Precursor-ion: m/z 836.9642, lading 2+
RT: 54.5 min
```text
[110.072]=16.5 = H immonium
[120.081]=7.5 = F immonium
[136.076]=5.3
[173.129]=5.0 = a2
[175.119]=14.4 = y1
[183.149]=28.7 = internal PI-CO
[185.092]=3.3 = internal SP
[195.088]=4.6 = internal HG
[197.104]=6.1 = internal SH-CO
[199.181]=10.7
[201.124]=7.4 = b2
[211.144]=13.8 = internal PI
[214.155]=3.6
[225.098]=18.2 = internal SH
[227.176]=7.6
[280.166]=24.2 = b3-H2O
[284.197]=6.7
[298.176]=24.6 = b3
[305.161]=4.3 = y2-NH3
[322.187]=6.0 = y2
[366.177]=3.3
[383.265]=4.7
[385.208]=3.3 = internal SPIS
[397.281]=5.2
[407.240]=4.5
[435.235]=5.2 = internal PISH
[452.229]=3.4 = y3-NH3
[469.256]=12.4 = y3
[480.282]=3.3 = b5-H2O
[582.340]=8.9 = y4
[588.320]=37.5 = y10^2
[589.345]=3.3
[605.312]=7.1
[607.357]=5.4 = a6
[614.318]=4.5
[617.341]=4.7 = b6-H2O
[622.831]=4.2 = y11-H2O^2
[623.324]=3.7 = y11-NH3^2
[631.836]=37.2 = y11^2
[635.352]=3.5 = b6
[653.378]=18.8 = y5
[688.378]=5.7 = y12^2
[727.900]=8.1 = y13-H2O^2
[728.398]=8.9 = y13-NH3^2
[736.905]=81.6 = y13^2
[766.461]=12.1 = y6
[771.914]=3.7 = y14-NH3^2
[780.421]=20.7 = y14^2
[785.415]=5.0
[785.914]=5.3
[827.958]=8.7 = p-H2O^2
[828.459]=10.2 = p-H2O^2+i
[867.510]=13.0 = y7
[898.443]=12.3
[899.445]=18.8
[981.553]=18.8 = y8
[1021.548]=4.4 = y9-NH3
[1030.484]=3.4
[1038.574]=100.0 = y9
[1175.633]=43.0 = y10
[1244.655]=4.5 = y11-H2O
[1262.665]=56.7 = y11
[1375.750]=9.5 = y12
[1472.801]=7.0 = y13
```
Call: LSPISHGNTIALFFR (confidence 0.99)
Precursor mass error: +2.5 ppm | Matched intensity: 87% | Protein: Ribosome quality control complex subunit TCF25 (TCF25, Q9BQ70) | Residues: 601-615 | Neutral mass: 1671.914 Da | Stretches of unproven order: none

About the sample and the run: Sampled organism(s): Homo sapiens. Digestion enzyme: trypsin. Ion dissociation was performed by HCD.